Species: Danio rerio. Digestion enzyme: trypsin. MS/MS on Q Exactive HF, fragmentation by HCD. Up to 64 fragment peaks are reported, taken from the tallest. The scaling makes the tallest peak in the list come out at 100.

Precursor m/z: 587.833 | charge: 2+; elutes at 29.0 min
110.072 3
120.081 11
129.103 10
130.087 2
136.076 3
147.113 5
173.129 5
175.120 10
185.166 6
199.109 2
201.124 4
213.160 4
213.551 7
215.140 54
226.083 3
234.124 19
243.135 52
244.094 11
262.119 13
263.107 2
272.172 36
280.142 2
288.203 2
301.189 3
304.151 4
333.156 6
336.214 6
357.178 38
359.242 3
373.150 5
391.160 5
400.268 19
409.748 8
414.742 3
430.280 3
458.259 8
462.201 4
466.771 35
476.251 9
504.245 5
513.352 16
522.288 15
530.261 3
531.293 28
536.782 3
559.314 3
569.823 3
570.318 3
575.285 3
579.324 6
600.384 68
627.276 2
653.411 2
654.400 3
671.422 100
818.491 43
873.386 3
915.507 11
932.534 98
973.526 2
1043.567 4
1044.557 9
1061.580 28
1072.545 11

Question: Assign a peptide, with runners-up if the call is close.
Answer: IENFASLKPR
Confidence: near certain, 99%

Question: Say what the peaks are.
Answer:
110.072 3 ?
120.081 11 immonium F
129.103 10 ?
130.087 2 ?
136.076 3 ?
147.113 5 ?
173.129 5 internal SL-CO
175.120 10 y1
185.166 6 ?
199.109 2 ?
201.124 4 internal SL
213.160 4 ?
213.551 7 ?
215.140 54 a2
226.083 3 internal EN-H2O
234.124 19 internal NF-CO
243.135 52 b2
244.094 11 internal EN
262.119 13 internal NF
263.107 2 ?
272.172 36 y2
280.142 2 ?
288.203 2 ?
301.189 3 ?
304.151 4 ?
333.156 6 internal NFA
336.214 6 y6^2
357.178 38 b3
359.242 3 ?
373.150 5 internal ENF-H2O
391.160 5 internal ENF
400.268 19 y3
409.748 8 y7^2
414.742 3 ?
430.280 3 ?
458.259 8 y8-NH3^2
462.201 4 internal ENFA
466.771 35 y8^2
476.251 9 a4
504.245 5 b4
513.352 16 y4
522.288 15 y9-H2O^2
530.261 3 ?
531.293 28 y9^2
536.782 3 ?
559.314 3 ?
569.823 3 ?
570.318 3 ?
575.285 3 b5
579.324 6 p-NH3^2
600.384 68 y5
627.276 2 ?
653.411 2 y6-H2O
654.400 3 y6-NH3
671.422 100 y6
818.491 43 y7
873.386 3 ?
915.507 11 y8-NH3
932.534 98 y8
973.526 2 ?
1043.567 4 y9-H2O
1044.557 9 y9-NH3
1061.580 28 y9
1072.545 11 ?

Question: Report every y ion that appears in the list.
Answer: y1, y2, y3, y4, y5, y6, y7, y8 and y9.

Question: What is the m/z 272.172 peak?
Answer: That peak, m/z 272.172, is y2: the last 2 residues (PR), charge 1+.

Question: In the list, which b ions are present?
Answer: b2, b3, b4 and b5.

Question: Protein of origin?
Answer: Amine oxidase (aoc2, A0A8M1N4I9), residues 284 to 293.